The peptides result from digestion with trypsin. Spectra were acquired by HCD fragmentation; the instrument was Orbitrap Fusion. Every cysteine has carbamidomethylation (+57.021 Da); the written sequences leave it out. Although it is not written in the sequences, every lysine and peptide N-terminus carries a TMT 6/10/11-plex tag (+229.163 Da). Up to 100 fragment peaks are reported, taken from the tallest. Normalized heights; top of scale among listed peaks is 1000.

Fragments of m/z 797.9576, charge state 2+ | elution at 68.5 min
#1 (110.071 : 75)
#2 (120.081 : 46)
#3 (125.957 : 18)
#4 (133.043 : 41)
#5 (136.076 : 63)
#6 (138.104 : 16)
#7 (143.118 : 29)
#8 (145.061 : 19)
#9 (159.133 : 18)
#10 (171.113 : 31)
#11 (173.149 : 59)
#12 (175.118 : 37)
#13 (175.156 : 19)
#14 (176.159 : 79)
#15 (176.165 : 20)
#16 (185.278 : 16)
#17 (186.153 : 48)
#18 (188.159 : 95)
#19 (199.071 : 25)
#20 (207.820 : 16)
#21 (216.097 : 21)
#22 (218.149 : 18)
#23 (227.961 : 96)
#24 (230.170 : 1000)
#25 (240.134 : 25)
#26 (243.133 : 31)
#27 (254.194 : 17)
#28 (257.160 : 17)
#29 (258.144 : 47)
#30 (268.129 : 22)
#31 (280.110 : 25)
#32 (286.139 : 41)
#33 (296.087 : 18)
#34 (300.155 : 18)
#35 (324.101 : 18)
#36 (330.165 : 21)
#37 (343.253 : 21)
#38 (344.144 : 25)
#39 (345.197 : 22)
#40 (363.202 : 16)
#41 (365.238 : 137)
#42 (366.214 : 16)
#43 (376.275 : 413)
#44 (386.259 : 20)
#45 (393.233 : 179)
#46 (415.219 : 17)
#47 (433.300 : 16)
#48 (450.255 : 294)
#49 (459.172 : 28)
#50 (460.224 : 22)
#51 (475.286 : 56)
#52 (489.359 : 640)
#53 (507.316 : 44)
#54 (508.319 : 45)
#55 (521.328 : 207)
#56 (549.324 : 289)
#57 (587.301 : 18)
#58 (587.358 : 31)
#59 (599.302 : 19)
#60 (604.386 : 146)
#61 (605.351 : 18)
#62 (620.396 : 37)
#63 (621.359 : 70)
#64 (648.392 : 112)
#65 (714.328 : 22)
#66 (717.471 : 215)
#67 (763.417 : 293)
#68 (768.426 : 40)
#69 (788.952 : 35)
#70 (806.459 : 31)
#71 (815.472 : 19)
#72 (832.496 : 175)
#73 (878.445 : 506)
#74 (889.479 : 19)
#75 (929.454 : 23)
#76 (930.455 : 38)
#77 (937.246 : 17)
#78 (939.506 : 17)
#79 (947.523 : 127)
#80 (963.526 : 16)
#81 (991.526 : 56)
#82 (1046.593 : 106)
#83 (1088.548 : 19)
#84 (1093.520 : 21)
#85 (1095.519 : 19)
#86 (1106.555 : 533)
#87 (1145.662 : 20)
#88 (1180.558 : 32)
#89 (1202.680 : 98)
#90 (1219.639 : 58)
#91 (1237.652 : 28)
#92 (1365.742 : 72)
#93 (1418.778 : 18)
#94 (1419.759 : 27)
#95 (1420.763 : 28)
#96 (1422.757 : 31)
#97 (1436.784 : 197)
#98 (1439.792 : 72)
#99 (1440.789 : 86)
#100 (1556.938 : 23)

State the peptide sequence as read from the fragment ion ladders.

The precursor has m/z 797.9576 and charge 2+, which gives a neutral mass of 1593.901 Da.

Take water plus a proton (19.018) as the start and read the y series from the C-terminus:
y1 376.275: +357.257 = K(+229.16)
y2 489.359: +113.084 = L/I
y3 604.386: +115.027 = D
y4 717.471: +113.085 = L/I
y5 832.496: +115.025 = D
y6 947.523: +115.027 = D
y7 1046.593: +99.070 = V
y8 1145.662: +99.069 = V
y9 1202.680: +57.018 = G
How far from the last y ion to MH+? 392.23 = Y with the terminal +229.16

The b ladder begins at 1.007 (a proton) and is read from the N-terminus:
b1 393.233: +392.226 = Y with the terminal +229.16
b2 450.255: +57.022 = G
b3 549.324: +99.069 = V
b4 648.392: +99.068 = V
b5 763.417: +115.025 = D
b6 878.445: +115.028 = D
b7 991.526: +113.081 = L/I
b8 1106.555: +115.029 = D
b9 1219.639: +113.084 = L/I
What is left from the last b ion to MH+ less water: 357.26 = K(+229.16)

The peptide YGVVDDIDIK is the match, with a theoretical mass of 1593.902 Da. The masses do not tell L from I, so that choice is not read from the ladders.

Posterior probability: 99%
Ion assignments: {"136.076": "imm. Y", "230.170": "whole tag", "344.144": "int. DDI", "365.238": "a1", "376.275": "y1", "393.233": "b1", "450.255": "b2", "459.172": "int. DDID", "489.359": "y2", "521.328": "a3", "549.324": "b3", "587.358": "y3-NH3", "604.386": "y3", "620.396": "a4", "648.392": "b4", "717.471": "y4", "763.417": "b5", "788.952": "parent-H2O^2", "815.472": "y5-NH3", "832.496": "y5", "878.445": "b6", "947.523": "y6", "991.526": "b7", "1046.593": "y7", "1088.548": "b8-H2O", "1106.555": "b8", "1145.662": "y8", "1202.680": "y9", "1219.639": "b9"}